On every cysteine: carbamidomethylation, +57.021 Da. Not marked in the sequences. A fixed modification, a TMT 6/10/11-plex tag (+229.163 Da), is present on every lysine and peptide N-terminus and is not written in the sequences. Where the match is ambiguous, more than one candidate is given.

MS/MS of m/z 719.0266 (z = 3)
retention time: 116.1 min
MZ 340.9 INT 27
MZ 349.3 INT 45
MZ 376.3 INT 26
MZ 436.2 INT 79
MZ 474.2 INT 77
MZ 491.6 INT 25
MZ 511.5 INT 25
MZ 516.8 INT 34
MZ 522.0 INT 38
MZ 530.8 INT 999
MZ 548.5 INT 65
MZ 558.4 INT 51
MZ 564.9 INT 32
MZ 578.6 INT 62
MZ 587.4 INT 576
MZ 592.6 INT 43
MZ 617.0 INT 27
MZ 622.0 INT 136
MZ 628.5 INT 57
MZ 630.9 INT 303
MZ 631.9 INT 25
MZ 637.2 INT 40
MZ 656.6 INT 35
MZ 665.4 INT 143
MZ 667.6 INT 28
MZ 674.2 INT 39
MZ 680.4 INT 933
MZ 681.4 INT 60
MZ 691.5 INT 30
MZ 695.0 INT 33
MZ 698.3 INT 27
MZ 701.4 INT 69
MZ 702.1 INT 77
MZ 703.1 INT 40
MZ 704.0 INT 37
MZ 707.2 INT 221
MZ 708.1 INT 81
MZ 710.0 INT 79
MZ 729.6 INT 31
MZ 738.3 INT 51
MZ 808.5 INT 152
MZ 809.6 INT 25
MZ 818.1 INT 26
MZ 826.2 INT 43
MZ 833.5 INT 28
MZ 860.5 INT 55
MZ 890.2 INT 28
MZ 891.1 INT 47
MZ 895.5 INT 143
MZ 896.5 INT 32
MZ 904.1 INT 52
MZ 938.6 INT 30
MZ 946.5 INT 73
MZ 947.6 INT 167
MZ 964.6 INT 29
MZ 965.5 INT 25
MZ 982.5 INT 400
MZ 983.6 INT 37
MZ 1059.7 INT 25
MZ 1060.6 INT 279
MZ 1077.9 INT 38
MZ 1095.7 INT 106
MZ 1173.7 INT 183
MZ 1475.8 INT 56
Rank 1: SLQCDNLLSSQPFSSSR
Probability: 0.99
PTMs: only the fixed ones | Formula: C87[13C]4H148N25[15N]O32S | Precursor mass error: +0.1 ppm | Bonds covered: 10 of 16 | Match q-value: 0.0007 | Protein match: Sex comb on midleg-like protein 2 (SCML2, Q9UQR0) | Organism: Homo sapiens | Precursor neutral mass: 2154.058 Da | Cleavage: one end was not made by the enzyme | Order taken from the database: S1-Q3, C4-D5, P12-F13, S15-R17
What each peak is:
349.3 y3
436.2 y4
680.4 y6
340.9 y6 2+
808.5 y7
895.5 y8
982.5 y9
1095.7 y10
548.5 y10 2+
558.4 b3
833.5 b5
947.6 b6
1060.6 b7
530.8 b7 2+
1173.7 b8
587.4 b8 2+
630.9 b9 2+
1475.8 b11
860.5 b13 2+
904.1 b14 2+
964.6 y9-H2O
701.4 b4-NH3
622.0 b9-H2O 2+
665.4 b10-H2O 2+
938.6 b15-H2O 2+
681.4 y6 M+1
809.6 y7 M+1
896.5 y8 M+1
983.6 y9 M+1

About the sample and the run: The analysed material came from Homo sapiens. Experimental condition: run type: fraction series; strain: Jurkat; material: cells; health: T-cell acute lymphoblastic leukemia cell line; time: 4 hours; tmt channels: vehicle (DMSO) x3, ALV1 1 µM, ALV2 1 µM; fraction: 17. Proteins were cut into peptides with trypsin. The spectra come from Orbitrap Fusion Lumos, and fragmentation was by CID. MS2 resolution: low (0.5 m/z tolerance).